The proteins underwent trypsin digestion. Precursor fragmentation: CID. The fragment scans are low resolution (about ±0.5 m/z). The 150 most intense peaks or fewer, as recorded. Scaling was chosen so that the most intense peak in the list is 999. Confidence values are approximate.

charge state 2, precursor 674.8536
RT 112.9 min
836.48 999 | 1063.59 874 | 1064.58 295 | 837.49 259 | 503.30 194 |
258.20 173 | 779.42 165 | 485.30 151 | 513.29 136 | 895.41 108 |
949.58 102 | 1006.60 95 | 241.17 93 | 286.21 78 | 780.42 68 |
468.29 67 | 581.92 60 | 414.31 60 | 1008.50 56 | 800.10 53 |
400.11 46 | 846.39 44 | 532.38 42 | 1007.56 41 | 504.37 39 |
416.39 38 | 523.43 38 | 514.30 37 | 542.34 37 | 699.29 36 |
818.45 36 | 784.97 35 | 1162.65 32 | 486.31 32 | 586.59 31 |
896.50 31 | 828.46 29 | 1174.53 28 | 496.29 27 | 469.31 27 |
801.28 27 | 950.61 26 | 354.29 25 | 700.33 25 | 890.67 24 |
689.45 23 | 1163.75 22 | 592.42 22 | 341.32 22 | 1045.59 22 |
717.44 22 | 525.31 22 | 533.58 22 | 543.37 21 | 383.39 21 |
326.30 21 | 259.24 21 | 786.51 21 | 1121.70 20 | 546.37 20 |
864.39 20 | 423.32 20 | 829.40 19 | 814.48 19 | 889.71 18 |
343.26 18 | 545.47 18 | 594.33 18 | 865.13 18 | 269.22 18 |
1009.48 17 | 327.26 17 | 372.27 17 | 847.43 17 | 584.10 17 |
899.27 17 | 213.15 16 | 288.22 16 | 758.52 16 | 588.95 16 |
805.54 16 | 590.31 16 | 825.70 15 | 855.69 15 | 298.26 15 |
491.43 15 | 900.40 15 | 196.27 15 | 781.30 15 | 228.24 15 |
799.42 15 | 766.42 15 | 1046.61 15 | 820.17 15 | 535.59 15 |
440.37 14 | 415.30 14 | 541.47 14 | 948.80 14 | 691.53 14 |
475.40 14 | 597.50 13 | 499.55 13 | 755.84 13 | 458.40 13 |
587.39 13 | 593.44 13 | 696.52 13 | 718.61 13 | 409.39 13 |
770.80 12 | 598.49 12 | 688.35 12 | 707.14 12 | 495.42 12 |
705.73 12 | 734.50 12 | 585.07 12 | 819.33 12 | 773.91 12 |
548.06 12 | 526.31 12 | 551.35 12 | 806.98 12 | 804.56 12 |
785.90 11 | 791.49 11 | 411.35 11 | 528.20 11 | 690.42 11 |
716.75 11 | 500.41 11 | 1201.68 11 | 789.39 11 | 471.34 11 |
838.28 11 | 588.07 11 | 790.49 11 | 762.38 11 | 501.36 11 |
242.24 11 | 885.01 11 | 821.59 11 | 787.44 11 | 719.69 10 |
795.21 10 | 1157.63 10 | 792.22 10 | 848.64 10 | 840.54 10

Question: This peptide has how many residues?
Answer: A total of 12 residues.

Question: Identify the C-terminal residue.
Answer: Arginine, R.

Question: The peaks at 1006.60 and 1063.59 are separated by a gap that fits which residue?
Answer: It works out to 56.99, which fits glycine (G) (residue mass 57.02).

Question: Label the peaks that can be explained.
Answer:
| m/z | ion |
|---|---|
| 416.39 | y3 |
| 503.30 | y4 |
| 779.42 | y6 |
| 836.48 | y7 |
| 949.58 | y8 |
| 1006.60 | y9 |
| 1063.59 | y10 |
| 532.38 | y10++ |
| 1162.65 | y11 |
| 581.92 | y11++ |
| 286.21 | b2 |
| 400.11 | b4 |
| 513.29 | b5 |
| 717.44 | b7 |
| 846.39 | b8 |
| 1174.53 | b11 |
| 1045.59 | y10-H2O |
| 699.29 | b7-H2O |
| 828.46 | b8-H2O |
| 258.20 | a2 |
| 542.34 | a6 |
| 689.45 | a7 |
| 485.30 | a5 or y4-H2O |
| 504.37 | y4 M+1 |
| 514.30 | b5 M+1 |
| 718.61 | b7 M+1 |
| 780.42 | y6 M+1 |
| 829.40 | b8-H2O M+1 |
| 837.49 | y7 M+1 |
| 847.43 | b8 M+1 |
| 950.61 | y8 M+1 |
| 1007.56 | y9 M+1 |
| 1046.61 | y10-H2O M+1 |
| 1064.58 | y10 M+1 |
| 1163.75 | y11 M+1 |

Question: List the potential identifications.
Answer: {"WVGGIGFESQIR": "secure, 99%"}